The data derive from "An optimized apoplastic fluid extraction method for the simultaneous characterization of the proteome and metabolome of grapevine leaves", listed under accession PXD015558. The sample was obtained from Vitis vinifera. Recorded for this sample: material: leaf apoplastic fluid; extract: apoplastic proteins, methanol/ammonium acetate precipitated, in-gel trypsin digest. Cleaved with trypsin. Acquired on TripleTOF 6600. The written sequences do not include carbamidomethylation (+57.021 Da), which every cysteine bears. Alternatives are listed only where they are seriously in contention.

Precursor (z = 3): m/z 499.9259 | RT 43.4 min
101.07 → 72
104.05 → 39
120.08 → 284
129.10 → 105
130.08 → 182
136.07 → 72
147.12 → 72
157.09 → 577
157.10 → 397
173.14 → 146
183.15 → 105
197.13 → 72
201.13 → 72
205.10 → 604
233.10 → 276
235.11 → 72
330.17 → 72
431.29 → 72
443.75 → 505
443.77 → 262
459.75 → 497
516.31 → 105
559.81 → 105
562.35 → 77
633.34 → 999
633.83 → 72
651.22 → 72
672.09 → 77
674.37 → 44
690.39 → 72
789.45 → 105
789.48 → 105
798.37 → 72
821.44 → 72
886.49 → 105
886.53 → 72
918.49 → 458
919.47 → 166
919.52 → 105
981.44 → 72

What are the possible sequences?
TMFSLPMQMGVKK
Match probability: 99%

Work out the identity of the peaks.
mz,ion
147.12,y1
431.29,y4
562.35,y5
690.39,y6
821.44,y7
918.49,y8
459.75,y8^2
516.31,y9^2
559.81,y10^2
633.34,y11^2
233.10,b2
129.10,y1-18
205.10,a2
157.10,internal GV
201.13,internal SL
101.07,immonium Q
120.08,immonium F